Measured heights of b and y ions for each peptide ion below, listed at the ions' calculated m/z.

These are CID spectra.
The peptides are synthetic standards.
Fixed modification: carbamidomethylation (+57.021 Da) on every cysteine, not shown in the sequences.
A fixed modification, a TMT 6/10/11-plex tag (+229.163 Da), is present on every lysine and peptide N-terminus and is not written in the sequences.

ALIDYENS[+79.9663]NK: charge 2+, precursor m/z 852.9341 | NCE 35
* 301.207;14.00 b1
* 376.276;32.01 y1
* 414.291;21.00 b2
* 450.705;3.00 y5(2+)
* 490.319;38.99 y2
* 527.375;22.00 b3
* 532.237;3.00 y6(2+)
* 642.402;100.00 b4
* 646.292;5.00 y8(2+)
* 657.317;7.00 y3
* 702.834;5.00 y9(2+)
* 771.360;16.00 y4
* 934.508;20.00 b6
* 1048.551;9.00 b7
* 1063.466;48.00 y6
* 1178.493;9.00 y7
* 1215.550;2.00 b8
* 1291.577;6.00 y8
* 1329.593;8.00 b9
* 1404.661;3.00 y9

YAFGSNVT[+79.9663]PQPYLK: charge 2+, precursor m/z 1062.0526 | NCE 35
* 376.276;13.00 y1
* 393.234;4.00 b1
* 464.271;4.00 b2
* 489.360;5.00 y2
* 611.339;6.00 b3
* 652.423;1.00 y3
* 668.361;3.00 b4
* 684.860;2.00 y9(2+)
* 728.376;3.00 y10(2+)
* 749.476;29.00 y4
* 755.393;4.00 b5
* 756.887;2.00 y11(2+)
* 830.421;18.99 y12(2+)
* 869.435;12.00 b6
* 877.534;2.00 y5
* 968.504;98.00 b7
* 974.587;100.00 y6
* 1149.518;1.00 b8
* 1155.601;3.00 y7
* 1254.670;1.00 y8
* 1374.629;8.00 b10
* 1471.682;1.00 b11
* 1512.766;1.00 y11
* 1634.745;2.00 b12
* 1730.872;2.00 y13
* 1747.829;4.00 b13

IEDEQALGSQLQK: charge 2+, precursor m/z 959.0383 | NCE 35
* 343.254;8.00 b1
* 376.276;22.00 y1
* 472.297;22.00 b2
* 504.334;22.00 y2
* 587.324;100.00 b3
* 617.418;24.00 y3
* 716.366;25.00 b4
* 745.477;12.00 y4
* 832.509;20.00 y5
* 844.425;38.99 b5
* 889.530;79.98 y6
* 915.462;54.98 b6
* 1002.615;40.99 y7
* 1028.546;60.99 b7
* 1073.652;30.00 y8
* 1085.568;18.99 b8
* 1172.600;12.00 b9
* 1201.710;24.00 y9
* 1300.658;16.00 b10
* 1330.753;85.99 y10
* 1413.742;17.00 b11
* 1445.780;24.00 y11
* 1541.801;22.00 b12
* 1574.822;24.00 y12

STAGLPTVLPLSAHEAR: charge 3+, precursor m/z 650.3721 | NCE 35
* 246.156;3.00 y2
* 335.667;2.00 y6(2+)
* 375.199;3.00 y3
* 392.209;2.00 y7(2+)
* 440.735;32.01 y8(2+)
* 489.287;4.00 b3
* 497.277;13.00 y9(2+)
* 512.258;12.00 y4
* 546.308;10.00 b4
* 583.295;32.01 y5
* 597.336;3.00 y11(2+)
* 659.393;39.99 b5
* 670.327;13.00 y6
* 702.404;1.00 y13(2+)
* 756.445;1.00 b6
* 766.433;1.00 y15(2+)
* 783.411;8.00 y7
* 787.959;4.00 b14(2+)
* 816.957;1.00 y16(2+)
* 852.480;15.00 b15(2+)
* 857.493;9.00 b7
* 880.464;100.00 y8
* 887.999;3.00 b16(2+)
* 956.561;17.00 b8
* 993.548;12.00 y9
* 1069.646;14.00 b9
* 1092.616;2.00 y10

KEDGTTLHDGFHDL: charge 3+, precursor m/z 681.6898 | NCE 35
* 358.739;3.51 b2(2+)
* 384.188;10.53 y3
* 416.252;40.36 b3(2+)
* 495.287;3.51 b5(2+)
* 531.256;1.76 y4
* 545.811;8.77 b6(2+)
* 587.428;1.76 b1
* 588.278;22.81 y5
* 602.353;15.80 b7(2+)
* 606.786;1.76 y11(2+)
* 664.299;1.76 y12(2+)
* 670.882;5.26 b8(2+)
* 703.305;5.26 y6
* 728.821;100.00 y13(2+)
* 756.907;22.81 b10(2+)
* 830.441;52.66 b11(2+)
* 831.498;15.80 b3
* 840.363;3.51 y7
* 1203.698;3.51 b7
* 1212.564;5.26 y11

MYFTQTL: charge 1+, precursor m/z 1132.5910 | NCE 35
* 361.208;11.00 y3
* 524.274;33.01 b2
* 671.342;46.00 b3
* 772.388;39.99 y6
* 900.449;85.99 b5
* 1001.496;100.00 b6

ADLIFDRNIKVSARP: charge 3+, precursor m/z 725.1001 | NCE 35
* 301.207;2.00 b1
* 416.234;15.00 b2
* 430.241;2.00 y4
* 443.787;1.00 y6(2+)
* 529.309;5.00 y5
* 530.803;4.00 b7(2+)
* 557.351;7.00 y8(2+)
* 587.825;4.00 b8(2+)
* 635.401;48.00 y9(2+)
* 642.402;10.00 b4
* 644.367;4.00 b9(2+)
* 692.915;100.00 y10(2+)
* 766.449;1.00 y11(2+)
* 789.471;2.00 b5
* 822.995;3.00 b10(2+)
* 872.530;3.00 b11(2+)
* 879.533;27.00 y13(2+)
* 886.567;2.00 y6
* 904.498;22.00 b6
* 937.047;4.00 y14(2+)
* 951.564;1.00 b13(2+)
* 999.651;9.00 y7
* 1029.615;3.00 b14(2+)
* 1060.599;1.00 b7
* 1113.694;2.00 y8

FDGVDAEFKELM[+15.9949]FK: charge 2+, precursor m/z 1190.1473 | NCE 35
* 376.276;9.00 y1
* 377.239;5.00 b1
* 492.266;37.01 b2
* 523.344;15.00 y2
* 549.287;8.00 b3
* 648.355;8.00 b4
* 670.380;10.00 y3
* 708.920;5.00 y7(2+)
* 734.398;3.00 b9(2+)
* 763.382;89.99 b5
* 783.464;10.00 y4
* 798.919;5.00 b10(2+)
* 808.960;50.00 y9(2+)
* 834.419;9.00 b6
* 855.461;6.00 b11(2+)
* 866.473;6.00 y10(2+)
* 912.506;100.00 y5
* 916.007;2.00 y11(2+)
* 928.979;3.00 b12(2+)
* 944.518;91.02 y12(2+)
* 963.462;17.00 b7
* 1002.032;14.00 y13(2+)
* 1002.513;6.00 b13(2+)
* 1110.531;20.00 b8
* 1269.764;6.00 y6
* 1416.833;10.00 y7
* 1467.788;15.00 b9
* 1545.875;8.00 y8
* 1596.831;27.00 b10
* 1616.912;58.01 y9
* 1709.915;17.00 b11
* 1731.939;6.00 y10
* 1831.008;3.00 y11
* 1856.950;5.00 b12
* 1888.029;26.00 y12

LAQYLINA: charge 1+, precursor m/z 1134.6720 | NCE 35
* 343.254;3.00 b1
* 414.291;5.00 b2
* 542.350;18.99 b3
* 705.413;37.99 b4
* 792.425;2.00 y7
* 818.497;85.99 b5
* 931.581;100.00 b6
* 1045.624;62.01 b7

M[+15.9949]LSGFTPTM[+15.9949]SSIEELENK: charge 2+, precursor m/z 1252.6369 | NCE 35
* 490.319;42.85 y2
* 619.361;28.56 y3
* 732.445;42.85 y4
* 781.412;28.56 b5
* 861.488;42.85 y5
* 882.459;71.44 b6
* 990.531;28.56 y6
* 1103.615;14.28 y7
* 1190.647;57.13 y8
* 1277.679;28.56 y9
* 1622.814;100.00 y12
* 1723.862;28.56 y13